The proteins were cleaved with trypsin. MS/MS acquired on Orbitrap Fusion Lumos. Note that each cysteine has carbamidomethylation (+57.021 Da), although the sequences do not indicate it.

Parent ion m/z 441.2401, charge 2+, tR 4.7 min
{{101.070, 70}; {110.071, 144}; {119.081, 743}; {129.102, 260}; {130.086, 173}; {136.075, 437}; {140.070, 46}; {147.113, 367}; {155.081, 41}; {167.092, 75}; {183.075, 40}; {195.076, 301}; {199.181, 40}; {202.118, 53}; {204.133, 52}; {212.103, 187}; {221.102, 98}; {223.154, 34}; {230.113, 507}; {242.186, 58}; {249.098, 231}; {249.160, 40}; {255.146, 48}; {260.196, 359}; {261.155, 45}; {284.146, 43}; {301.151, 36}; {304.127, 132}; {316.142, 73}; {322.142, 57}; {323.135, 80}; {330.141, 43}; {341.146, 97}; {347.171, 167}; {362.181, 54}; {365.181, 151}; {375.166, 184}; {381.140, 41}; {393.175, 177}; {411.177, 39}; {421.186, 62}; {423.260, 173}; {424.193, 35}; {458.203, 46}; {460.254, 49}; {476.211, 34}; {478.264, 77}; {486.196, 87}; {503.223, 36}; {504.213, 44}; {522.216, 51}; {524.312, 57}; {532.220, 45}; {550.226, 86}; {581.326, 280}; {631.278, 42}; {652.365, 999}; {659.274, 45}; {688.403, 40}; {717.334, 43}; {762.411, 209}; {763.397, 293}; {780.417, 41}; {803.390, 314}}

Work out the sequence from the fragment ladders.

Precursor m/z = 441.2401, charge = 2+, neutral mass = 880.466 Da.

y ladder as read from the C-terminus, with water plus a proton (19.018) as the base:
y1 147.113: +128.095 = K
y2 260.196: +113.083 = L/I
y3 423.260: +163.064 = Y
y4 524.312: +101.052 = T
y5 581.326: +57.014 = G
y6 652.365: +71.039 = A
y7 780.417: +128.052 = Q
Taking the last y ion from MH+ leaves 101.06 = T

b series, read from the N-terminus, starting from a proton (1.007):
b2 230.113: +229.106 = a gap consistent with Q + T
b3 301.151: +71.038 = A

Peptide: TQAGTYIK | calculated mass: 880.465 Da. The masses do not tell L from I, so that choice is not read from the ladders.

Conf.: 0.99
Interpreted peaks:
101.070	Imm-Q
129.102	y_1-H2O
130.086	y_1-NH3
136.075	Imm-Y
147.113	y_1
202.118	a_2
212.103	b_2-H2O
230.113	b_2
242.186	y_2-H2O
260.196	y_2
301.151	b_3
304.127	GTY-H2O internal
322.142	GTY internal
341.146	b_4-NH3
393.175	AGTY internal
423.260	y_3
524.312	y_4
581.326	y_5
652.365	y_6
762.411	y_7-H2O
763.397	y_7-NH3
780.417	y_7